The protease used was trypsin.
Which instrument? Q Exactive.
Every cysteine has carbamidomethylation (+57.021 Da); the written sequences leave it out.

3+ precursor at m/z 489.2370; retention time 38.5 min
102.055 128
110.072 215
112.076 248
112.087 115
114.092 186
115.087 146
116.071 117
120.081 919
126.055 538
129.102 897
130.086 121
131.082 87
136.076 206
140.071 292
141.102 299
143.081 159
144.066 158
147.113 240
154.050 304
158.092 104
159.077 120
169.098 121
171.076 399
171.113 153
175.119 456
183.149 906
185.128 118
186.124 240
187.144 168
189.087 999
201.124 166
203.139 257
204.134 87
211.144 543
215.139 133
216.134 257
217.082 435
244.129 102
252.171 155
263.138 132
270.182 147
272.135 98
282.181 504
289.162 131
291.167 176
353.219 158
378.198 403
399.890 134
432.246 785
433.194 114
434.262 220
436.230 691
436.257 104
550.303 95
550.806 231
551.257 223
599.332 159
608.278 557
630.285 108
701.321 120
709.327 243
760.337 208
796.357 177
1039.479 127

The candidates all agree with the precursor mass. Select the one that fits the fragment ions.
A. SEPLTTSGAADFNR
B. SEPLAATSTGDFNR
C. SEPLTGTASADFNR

B

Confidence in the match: secure, 99%
Peak annotations:
- immonium E, 102.055
- immonium R-NH3, 112.087
- immonium F, 120.081
- y1-NH3, 158.092
- y1, 175.119
- a2, 189.087
- b2, 217.082
- int. AAT, 244.129
- y2-NH3, 272.135
- int. PLA, 282.181
- y2, 289.162
- int. PLAA, 353.219
- y3, 436.230
- y4, 551.257
- y5, 608.278
- y6, 709.327
- y7, 796.357
- y10, 1039.479